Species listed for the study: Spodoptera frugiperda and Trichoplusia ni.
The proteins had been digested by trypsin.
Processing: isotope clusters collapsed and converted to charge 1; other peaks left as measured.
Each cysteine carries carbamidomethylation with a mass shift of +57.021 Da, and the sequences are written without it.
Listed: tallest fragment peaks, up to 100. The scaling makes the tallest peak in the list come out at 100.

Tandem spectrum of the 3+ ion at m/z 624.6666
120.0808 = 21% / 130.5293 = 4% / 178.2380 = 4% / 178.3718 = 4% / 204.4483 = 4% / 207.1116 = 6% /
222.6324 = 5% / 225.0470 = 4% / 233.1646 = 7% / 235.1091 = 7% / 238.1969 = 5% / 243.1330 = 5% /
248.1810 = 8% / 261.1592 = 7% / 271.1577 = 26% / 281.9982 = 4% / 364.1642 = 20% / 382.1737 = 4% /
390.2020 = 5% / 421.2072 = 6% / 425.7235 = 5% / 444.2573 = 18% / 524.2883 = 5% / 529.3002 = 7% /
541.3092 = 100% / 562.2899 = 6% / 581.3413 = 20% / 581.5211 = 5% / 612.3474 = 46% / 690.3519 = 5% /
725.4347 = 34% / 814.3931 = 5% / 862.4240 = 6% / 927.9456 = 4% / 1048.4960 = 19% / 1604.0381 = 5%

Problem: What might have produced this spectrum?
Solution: FSDVLQTAADVLAPPATR
Estimated probability: 0.99
Other candidates: none found

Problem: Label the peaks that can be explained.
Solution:
- y5, 541.3092
- y6, 612.3474
- y7, 725.4347
- y5++, 271.1577
- immonium F, 120.0808
- b10, 1048.4960
- y4, 444.2573
- b2, 235.1091
- a2, 207.1116
- b5, 562.2899
- b8, 862.4240
- y5-NH3, 524.2883
- y4++, 222.6324
- b6, 690.3519